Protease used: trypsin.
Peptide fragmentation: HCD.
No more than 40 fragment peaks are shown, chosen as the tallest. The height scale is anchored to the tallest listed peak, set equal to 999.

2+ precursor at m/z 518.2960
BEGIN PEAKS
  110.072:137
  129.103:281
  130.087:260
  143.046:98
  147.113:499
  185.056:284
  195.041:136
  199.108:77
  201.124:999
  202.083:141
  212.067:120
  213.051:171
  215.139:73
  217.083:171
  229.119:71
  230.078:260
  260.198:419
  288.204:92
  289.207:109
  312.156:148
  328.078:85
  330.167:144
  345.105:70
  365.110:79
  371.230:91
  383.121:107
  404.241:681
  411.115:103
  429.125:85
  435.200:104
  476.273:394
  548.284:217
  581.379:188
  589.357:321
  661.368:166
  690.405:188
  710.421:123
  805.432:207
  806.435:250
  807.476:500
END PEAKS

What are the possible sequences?
- DIPEHALLK (confidence 99%)

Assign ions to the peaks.
147.11 y1, 260.20 y2, 581.38 y5, 710.42 y6, 807.48 y7, 404.24 y7^2, 229.12 b2, 129.10 y1-H2O, 130.09 y1-NH3, 201.12 a2, 435.20 int(PEHA), 548.28 int(PEHAL), 661.37 int(PEHALL), 110.07 imm(H)
Apparently also in the isolation window: DNDTLSEIK, charge 2, m/z 517.75; its peaks: 230.08 b2, 345.11 b3, 476.27 y4, 589.36 y5, 690.41 y6, 805.43 y7